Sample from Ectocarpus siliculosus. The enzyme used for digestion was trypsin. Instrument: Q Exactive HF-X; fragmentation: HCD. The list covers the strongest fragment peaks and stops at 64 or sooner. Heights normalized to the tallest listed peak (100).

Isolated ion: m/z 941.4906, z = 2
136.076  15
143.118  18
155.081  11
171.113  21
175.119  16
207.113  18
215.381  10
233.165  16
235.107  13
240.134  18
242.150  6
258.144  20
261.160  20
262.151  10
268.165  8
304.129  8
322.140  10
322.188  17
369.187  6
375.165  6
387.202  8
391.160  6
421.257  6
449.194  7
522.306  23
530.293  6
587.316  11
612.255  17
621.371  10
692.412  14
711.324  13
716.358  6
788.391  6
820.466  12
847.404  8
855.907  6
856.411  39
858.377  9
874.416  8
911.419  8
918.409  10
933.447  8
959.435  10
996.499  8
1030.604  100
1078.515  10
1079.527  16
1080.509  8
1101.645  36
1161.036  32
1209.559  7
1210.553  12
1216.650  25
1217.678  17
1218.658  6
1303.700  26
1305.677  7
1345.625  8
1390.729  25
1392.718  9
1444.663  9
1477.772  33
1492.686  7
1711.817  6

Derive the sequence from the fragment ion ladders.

Neutral precursor mass: 1880.967 Da, from m/z 941.4906 at charge 2+.

Beginning at water plus a proton (19.018), read the y ions from the C-terminus:
y1 175.119: +156.101 = R
y2 322.188: +147.069 = F
y3 421.257: +99.069 = V
y4 522.306: +101.049 = T
y5 621.371: +99.065 = V
y6 692.412: +71.041 = A
y7 820.466: +128.054 = Q
y9 1030.604: +210.138 = a mass that would fit L/I + P
y10 1101.645: +71.041 = A
y12 1303.700: +202.055 = a mass that would fit D + S
y13 1390.729: +87.029 = S
y14 1477.772: +87.043 = S
From the last y ion up to MH+: 404.20 = a gap, not read here

b series, reading in from the N-terminus, initial value a proton (1.007):
b2 171.113: +170.106 = a mass that would fit A + V, or G + L/I
b3 258.144: +87.031 = S

Between the cleavages of b 258.144 and y 1477.772, by the precursor mass: 147.07 = F

Partial sequence: <gap 170.106>SFSS<gap 202.055>A<gap 210.138>QAVTVFR.

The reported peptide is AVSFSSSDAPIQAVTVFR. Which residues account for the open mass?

170.106: AV, 170.106 by calculation
202.055: SD, 202.059 by calculation
210.138: PI, 210.137 by calculation
Total: 1880.963 Da calculated, 1880.967 Da from the precursor.

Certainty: very high, 99%
Peak identities: y1 +R 175.119, y2 +F 322.188, y3 +V 421.257, y4 +T 522.306, y5 +V 621.371, y6 +A 692.412, y7 +Q 820.466, y9 +PI 1030.604, y10 +A 1101.645, y12 +SD 1303.700, y13 +S 1390.729, y14 +S 1477.772, b2 +AV 171.113, b3 +S 258.144, b3-H2O 240.134, b4-H2O 387.202, a2 143.118, internal SF-CO 207.113, internal SF 235.107, internal IQ 242.150, internal SFS-H2O 304.129, internal SFS 322.140